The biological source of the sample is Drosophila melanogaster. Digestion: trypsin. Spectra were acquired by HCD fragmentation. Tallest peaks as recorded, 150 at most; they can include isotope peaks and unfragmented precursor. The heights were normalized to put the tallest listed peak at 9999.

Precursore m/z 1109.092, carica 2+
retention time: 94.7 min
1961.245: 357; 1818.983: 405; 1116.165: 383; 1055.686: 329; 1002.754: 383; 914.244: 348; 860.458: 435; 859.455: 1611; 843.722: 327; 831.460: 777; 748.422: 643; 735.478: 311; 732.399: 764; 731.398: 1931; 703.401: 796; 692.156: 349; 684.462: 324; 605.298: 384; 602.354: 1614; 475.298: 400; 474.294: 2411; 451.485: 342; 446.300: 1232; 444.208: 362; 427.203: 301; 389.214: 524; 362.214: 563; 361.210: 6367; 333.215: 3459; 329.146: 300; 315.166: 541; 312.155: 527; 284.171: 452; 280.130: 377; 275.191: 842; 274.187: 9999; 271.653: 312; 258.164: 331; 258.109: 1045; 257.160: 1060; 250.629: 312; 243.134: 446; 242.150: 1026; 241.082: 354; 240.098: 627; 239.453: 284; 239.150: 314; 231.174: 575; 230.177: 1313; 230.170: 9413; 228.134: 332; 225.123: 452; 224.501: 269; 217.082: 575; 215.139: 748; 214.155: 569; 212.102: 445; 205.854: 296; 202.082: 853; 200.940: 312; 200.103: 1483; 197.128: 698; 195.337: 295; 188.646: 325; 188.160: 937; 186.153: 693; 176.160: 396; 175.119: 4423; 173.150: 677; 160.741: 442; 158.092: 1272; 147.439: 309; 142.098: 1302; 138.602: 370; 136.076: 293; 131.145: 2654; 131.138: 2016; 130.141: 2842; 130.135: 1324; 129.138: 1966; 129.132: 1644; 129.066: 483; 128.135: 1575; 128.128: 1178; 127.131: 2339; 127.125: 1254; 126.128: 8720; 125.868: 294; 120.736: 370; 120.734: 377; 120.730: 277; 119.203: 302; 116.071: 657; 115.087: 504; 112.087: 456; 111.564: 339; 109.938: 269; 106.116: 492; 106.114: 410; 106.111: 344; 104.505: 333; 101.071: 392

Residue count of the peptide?
Residue count: 17.

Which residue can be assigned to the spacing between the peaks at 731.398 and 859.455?
The two peaks differ by 128.057; this matches glutamine (Q), residue mass 128.059.

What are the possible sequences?
[TMT6plex]-MIQEQISNLEAQITDVR - high

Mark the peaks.
274.19 -> y2, 230.17 -> whole tag, 126.13 -> reporter ion, 361.21 -> b1, 175.12 -> y1, 333.22 -> a1, 130.14 -> reporter ion, 131.15 -> reporter ion, 474.29 -> b2, 127.13 -> reporter ion, 131.14 -> reporter ion, 129.14 -> reporter ion, 731.40 -> b4, 129.13 -> reporter ion, 602.35 -> b3, 859.46 -> b5, 128.14 -> reporter ion, 200.10 -> internal AQ, 130.14 -> reporter ion, 158.09 -> y1-NH3, 127.13 -> reporter ion, 446.30 -> a2, 128.13 -> reporter ion, 257.16 -> y2-NH3, 258.11 -> internal QE, 242.15 -> internal IQ, 202.08 -> internal SN, 275.19 -> y2 M+1, 703.40 -> a4, 831.46 -> a5, 732.40 -> b4 M+1, 215.14 -> internal IT, 197.13 -> internal IT-H2O, 240.10 -> internal QE-H2O, 231.17 -> whole tag M+1, 217.08 -> internal TD, 214.16 -> internal IQ-CO, 362.21 -> b1 M+1, 315.17 -> internal ISN, 389.21 -> y3, 112.09 -> Imm-R-NH3, 225.12 -> internal LE-H2O, 243.13 -> internal LE, 860.46 -> b5 M+1, 475.30 -> b2 M+1, 101.07 -> Imm-Q, 444.21 -> internal SNLE, 228.13 -> internal NL, 258.16 -> y2-NH3 M+1, 329.15 -> internal EAQ

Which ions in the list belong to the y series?
y1, y2 and y3.